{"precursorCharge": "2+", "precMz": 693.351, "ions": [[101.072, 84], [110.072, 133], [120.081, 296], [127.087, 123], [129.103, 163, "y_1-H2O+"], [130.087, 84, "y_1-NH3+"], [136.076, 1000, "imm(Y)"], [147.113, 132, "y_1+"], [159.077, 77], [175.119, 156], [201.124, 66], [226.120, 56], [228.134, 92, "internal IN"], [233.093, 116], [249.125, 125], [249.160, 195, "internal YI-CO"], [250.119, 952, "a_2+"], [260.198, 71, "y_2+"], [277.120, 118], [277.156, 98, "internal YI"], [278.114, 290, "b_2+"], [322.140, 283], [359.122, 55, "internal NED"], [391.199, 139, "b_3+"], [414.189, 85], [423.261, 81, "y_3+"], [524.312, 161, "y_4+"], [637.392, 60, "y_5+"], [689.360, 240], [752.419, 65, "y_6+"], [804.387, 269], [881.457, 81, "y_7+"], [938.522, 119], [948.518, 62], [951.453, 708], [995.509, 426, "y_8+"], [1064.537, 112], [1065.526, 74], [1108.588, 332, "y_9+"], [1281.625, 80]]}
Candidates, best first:
#1 NYINEDITYIK - near certain
Modifications: none | Elemental formula: C63H96N14O21 | Monoisotopic mass: 1384.6874 Da | Protein's organism: Enterobacter cloacae | Order taken from the database: N1-Y2

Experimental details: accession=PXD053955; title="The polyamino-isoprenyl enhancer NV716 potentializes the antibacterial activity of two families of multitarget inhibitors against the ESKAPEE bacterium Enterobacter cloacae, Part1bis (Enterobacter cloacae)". Organism: Enterobacter cloacae. Recorded for this sample: strain: ATCC 23355; material: cell lysate; extract: streptavidin enrichment of click-labelled proteins. Proteins were digested with trypsin. Mass spectrometer used: Q Exactive Plus. Processing: isotope clusters collapsed and converted to charge 1; other peaks left as measured.